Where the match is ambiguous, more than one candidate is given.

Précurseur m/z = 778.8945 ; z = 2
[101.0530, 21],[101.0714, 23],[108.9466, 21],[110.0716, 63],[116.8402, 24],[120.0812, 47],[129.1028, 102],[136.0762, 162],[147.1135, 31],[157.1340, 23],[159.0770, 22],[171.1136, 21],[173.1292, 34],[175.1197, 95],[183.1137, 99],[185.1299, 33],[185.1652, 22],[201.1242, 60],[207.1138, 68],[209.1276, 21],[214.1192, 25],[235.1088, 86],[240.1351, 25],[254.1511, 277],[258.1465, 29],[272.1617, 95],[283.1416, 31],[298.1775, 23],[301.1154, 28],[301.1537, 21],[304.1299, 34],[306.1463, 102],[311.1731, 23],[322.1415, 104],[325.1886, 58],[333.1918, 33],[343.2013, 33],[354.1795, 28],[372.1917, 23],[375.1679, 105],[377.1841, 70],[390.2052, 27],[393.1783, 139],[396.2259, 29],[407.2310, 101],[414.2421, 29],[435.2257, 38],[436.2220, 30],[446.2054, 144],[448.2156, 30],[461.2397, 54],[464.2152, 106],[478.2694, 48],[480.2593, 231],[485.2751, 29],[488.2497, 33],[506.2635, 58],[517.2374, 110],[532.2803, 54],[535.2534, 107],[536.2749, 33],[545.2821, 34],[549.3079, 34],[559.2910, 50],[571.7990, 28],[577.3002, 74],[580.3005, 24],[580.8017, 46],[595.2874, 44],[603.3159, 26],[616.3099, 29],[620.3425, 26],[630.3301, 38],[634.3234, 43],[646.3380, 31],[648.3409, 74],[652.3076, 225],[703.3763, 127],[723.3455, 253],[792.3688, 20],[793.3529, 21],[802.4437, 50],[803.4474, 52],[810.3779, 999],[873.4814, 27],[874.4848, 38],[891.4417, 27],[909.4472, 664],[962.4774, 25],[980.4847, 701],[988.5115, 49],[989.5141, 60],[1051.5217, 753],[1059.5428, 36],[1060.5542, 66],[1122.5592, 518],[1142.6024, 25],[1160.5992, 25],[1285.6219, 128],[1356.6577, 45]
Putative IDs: {"LSAYAAAVSAGDFSAR": 0.99}
Chemical formula: C68H105N19O23
Intensity explained: 73%
Protein match: Methyl-accepting chemotaxis protein (DVU_2738, Q727W6)
Position in protein: 341-356
Organism: Nitratidesulfovibrio vulgaris
Precursor neutral mass: 1555.774 Da
Order not fixed by the main ion series: L1-S2, S14-A15
Ions assigned: {"810.38": "y8", "1051.52": "y11", "980.48": "y10", "909.45": "y9", "1122.56": "y12", "254.15": "b3-H2O", "723.35": "y7", "480.26": "y4", "652.31": "y6", "136.08": "Imm-Y", "393.18": "internal SAYA", "1285.62": "y13", "322.14": "internal SAY", "306.15": "internal AYA", "407.23": "a4", "183.11": "b2-H2O", "272.16": "b3", "175.12": "y1", "235.11": "internal AY", "648.34": "b7", "577.30": "b6", "377.18": "internal AYAA", "207.11": "internal AY-CO", "201.12": "b2", "506.26": "b5", "559.29": "b6-H2O", "478.27": "a5", "120.08": "Imm-F", "1356.66": "y14", "595.29": "y5", "435.23": "b4", "630.33": "b7-H2O", "304.13": "internal SAY-H2O", "549.31": "a6", "173.13": "a2", "488.25": "b5-H2O", "333.19": "y3", "891.44": "y9-H2O", "620.34": "a7", "214.12": "internal AAA", "159.08": "internal SA", "793.35": "y8-NH3", "792.37": "y8-H2O"}
Further peaks fit a co-eluting peptide: LGSAPAHAPGTQALADAVGEAAVTR, charge 3, m/z 777.75; its peaks: b2 171.11, b3 258.15, y7 703.38, y8 802.44, y9 873.48, y10 988.51, y11 1059.54

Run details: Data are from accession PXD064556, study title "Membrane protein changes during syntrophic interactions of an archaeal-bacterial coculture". The study's record names Nitratidesulfovibrio vulgaris str. Hildenborough and Methanococcus maripaludis S2. Recorded for this sample: material: whole cells; medium: CCMA medium, anaerobic, 37 °C; time: stationary phase. Proteins were digested with trypsin. MS instrument: Orbitrap Exploris 480 | fragmentation: HCD.